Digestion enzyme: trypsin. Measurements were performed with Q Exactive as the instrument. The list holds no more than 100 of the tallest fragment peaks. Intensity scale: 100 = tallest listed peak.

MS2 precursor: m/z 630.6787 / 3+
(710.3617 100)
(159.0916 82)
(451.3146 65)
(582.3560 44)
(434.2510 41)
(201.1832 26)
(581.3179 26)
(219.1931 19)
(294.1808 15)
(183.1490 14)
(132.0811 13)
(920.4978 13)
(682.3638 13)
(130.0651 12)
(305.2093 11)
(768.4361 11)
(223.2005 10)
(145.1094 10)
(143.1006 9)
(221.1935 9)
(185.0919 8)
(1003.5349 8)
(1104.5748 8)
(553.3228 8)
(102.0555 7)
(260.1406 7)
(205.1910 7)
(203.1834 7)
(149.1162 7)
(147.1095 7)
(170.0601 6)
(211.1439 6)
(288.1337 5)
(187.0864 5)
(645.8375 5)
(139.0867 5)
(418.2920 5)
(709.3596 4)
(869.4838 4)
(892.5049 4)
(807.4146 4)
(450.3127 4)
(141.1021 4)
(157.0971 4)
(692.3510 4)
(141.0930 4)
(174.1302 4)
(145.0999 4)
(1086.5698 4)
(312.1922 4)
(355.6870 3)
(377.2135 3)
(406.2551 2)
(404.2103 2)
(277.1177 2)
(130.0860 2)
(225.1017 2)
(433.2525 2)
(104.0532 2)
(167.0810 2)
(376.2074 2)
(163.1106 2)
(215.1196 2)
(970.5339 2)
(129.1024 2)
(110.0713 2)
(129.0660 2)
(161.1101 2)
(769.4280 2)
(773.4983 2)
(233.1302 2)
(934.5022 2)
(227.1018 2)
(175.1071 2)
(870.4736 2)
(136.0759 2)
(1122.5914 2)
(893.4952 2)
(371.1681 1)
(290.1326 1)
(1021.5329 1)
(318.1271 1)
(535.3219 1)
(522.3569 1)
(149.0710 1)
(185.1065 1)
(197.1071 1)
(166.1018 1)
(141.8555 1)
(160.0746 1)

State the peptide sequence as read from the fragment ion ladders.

The precursor m/z of 630.6787 at charge 3+ translates to a neutral mass of 1889.014 Da.

Here is the y series, read from the C-terminus and starting from water plus a proton (19.018):
y1 451.3146: +432.2968 = K(+304.21)
y2 582.3560: +131.0414 = M
y3 768.4361: +186.0801 = W
y4 869.4838: +101.0477 = T
y5 970.5339: +101.0501 = T
What remains between the final y ion and the whole peptide (MH+)? 919.49 = an unassigned stretch

b ions, from the N-terminus, starting at a proton (1.007):
b1 434.2510: +433.2437 = E with the terminal +304.21
b2 581.3179: +147.0669 = F
b3 710.3617: +129.0438 = E
b4 807.4146: +97.0529 = P
b5 920.4978: +113.0832 = L/I
b6 1021.5329: +101.0351 = T
b7 1122.5914: +101.0585 = T
What is left from the last b ion to MH+ less water: 749.42 = an unassigned stretch

matched_peptide = [+304.2054]-EFEPLTTWMK[+304.2054]; calculated_mass = 1889.022 Da. Caveat: nothing in these steps tells L from I.

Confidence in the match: secure, 99%
Peak labels:
y1 451.3146
y2 582.3560
y3 768.4361
y4 869.4838
y5 970.5339
b1 434.2510
b2 581.3179
b3 710.3617
b4 807.4146
b5 920.4978
b6 1021.5329
b7 1122.5914
y3-NH3++ 376.2074
b3-H2O 692.3510
b6-H2O 1003.5349
b7-H2O 1104.5748
a1 406.2551
a2 553.3228
a3 682.3638
a5 892.5049
PL-CO internal 183.1490
PL internal 211.1439
EP internal 227.1018
FE internal 277.1177
TW internal 288.1337
WM-CO internal 290.1326
PLT-H2O internal 294.1808
PLT internal 312.1922
WM internal 318.1271
imm(E) 102.0555
imm(M) 104.0532
imm(W) 159.0916
cleaved tag 305.2093